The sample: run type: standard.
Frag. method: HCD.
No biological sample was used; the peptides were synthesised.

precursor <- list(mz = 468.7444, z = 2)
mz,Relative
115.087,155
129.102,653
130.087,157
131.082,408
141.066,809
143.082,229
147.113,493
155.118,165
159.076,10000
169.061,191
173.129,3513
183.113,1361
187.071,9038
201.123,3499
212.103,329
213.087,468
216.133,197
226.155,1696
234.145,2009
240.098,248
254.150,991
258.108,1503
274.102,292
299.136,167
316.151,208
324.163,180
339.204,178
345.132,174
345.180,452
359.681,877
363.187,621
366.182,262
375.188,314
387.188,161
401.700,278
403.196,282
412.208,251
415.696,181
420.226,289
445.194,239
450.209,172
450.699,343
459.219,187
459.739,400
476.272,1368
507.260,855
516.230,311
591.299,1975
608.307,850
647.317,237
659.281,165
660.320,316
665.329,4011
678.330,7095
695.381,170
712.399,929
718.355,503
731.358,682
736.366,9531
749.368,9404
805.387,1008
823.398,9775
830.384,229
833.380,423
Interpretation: ISAGTSC[Carbamidomethyl]IK (0.99)
Modifications: carbamidomethylation on C7
Elemental formula: C38H69N11O14S
Calculated monoisotopic mass: 935.4746 Da
Error: -0.4 ppm
Share of listed intensity explained: 54%
Cleavages seen: 7 of 8
Neutral mass: 935.474 Da
Order taken from the database: C7-I8
What each peak is: 147.11 is y1; 420.23 is y3; 507.26 is y4; 608.31 is y5; 665.33 is y6; 736.37 is y7; 823.40 is y8; 201.12 is b2; 129.10 is y1-H2O; 130.09 is y1-NH3; 647.32 is y6-H2O; 324.16 is y6-H2O^2+; 718.36 is y7-H2O; 359.68 is y7-H2O^2+; 805.39 is y8-H2O; 183.11 is b2-H2O; 254.15 is b3-H2O; 659.28 is b7-H2O; 173.13 is a2; 459.74 is precursor-H2O^2+; 131.08 is int. SA-CO; 141.07 is int. SA-H2O; 159.08 is int. SA